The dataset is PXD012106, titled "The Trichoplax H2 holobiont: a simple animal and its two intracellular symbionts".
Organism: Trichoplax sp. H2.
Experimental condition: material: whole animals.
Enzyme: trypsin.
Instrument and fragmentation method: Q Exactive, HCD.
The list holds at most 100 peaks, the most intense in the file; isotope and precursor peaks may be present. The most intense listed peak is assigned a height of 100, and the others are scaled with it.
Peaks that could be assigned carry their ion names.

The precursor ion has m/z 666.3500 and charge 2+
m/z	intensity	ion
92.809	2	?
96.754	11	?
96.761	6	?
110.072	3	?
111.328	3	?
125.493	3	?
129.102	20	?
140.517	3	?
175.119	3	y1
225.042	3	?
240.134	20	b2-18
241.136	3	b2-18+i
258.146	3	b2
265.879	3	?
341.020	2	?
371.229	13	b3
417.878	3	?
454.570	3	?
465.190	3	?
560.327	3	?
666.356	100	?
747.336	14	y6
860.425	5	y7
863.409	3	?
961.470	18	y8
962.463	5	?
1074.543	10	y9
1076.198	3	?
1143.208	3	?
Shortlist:
1) EKITITNDQNR (confident)
Elemental formula: C54H94N18O21
Calculated monoisotopic mass: 1330.6841 Da
Mass error: +1.0 ppm
Intensity explained: 33%
Backbone bonds with an ion: 5 of 10
Order not fixed by the main ion series: E1-K2, T6-N10